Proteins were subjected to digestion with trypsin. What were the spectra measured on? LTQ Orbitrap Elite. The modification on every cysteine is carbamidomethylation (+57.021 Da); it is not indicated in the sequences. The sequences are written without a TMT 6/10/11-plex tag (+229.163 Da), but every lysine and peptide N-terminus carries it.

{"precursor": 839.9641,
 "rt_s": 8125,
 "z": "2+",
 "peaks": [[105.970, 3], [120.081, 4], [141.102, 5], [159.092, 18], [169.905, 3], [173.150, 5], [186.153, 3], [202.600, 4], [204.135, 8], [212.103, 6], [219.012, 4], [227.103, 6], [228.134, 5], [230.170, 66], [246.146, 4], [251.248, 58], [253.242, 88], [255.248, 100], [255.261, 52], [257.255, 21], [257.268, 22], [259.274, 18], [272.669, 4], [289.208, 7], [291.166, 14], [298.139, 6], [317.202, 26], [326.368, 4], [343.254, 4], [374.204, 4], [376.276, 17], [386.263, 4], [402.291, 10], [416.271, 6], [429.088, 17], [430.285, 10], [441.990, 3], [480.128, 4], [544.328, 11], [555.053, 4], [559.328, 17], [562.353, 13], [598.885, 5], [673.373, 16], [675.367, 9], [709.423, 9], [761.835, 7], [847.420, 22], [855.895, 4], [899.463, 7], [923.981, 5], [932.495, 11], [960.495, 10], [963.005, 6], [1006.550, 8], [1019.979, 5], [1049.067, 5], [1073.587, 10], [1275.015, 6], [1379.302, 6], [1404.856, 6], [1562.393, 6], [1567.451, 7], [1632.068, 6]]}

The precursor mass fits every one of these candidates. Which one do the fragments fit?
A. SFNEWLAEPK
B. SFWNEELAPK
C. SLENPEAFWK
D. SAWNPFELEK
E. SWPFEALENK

It's C: SLENPEAFWK.

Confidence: 99%
Ions assigned: 120.081 Imm-F; 159.092 Imm-W; 230.170 cleaved tag; 289.208 a1+; 317.202 b1+; 376.276 y1+; 402.291 a2+; 430.285 b2+; 559.328 b3+; 562.353 y2+; 673.373 b4+; 709.423 y3+; 899.463 b6+; 1006.550 y6+